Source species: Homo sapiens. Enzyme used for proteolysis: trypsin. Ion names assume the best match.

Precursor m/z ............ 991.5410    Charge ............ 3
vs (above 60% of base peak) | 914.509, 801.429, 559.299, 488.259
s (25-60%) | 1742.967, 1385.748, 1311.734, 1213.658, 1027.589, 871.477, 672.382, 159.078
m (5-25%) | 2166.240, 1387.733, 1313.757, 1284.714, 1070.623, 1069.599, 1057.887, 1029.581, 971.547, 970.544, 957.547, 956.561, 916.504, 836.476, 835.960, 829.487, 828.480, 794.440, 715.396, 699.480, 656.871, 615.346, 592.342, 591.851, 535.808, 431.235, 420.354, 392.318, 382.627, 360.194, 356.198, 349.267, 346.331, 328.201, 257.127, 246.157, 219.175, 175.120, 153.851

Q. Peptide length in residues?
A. 29 residues.

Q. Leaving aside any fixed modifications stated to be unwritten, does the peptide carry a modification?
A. Yes, it is modified: carbamidomethylation on E19.

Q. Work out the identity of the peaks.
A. [(175.120, "y1 +R"), (246.157, "y2 +A"), (431.235, "y4 +NA"), (488.259, "y5 +G"), (559.299, "y6 +A"), (672.382, "y7 +L"), (801.429, "y8 +E"), (914.509, "y9 +L"), (1027.589, "y10 +I"), (1213.658, "y11 +E[Carbamidomethyl]"), (1284.714, "y12 +A"), (1385.748, "y13 +T"), (356.198, "b5"), (970.544, "b11"), (1069.599, "b12 +V"), (1311.734, "b14 +LE"), (328.201, "a5"), (257.127, "int. NAA"), (360.194, "int. PVY")]

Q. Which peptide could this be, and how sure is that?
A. VGAGAPVYLAAVLEYLTAE[Carbamidomethyl]ILELAGNAAR (probable)

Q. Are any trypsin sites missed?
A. No.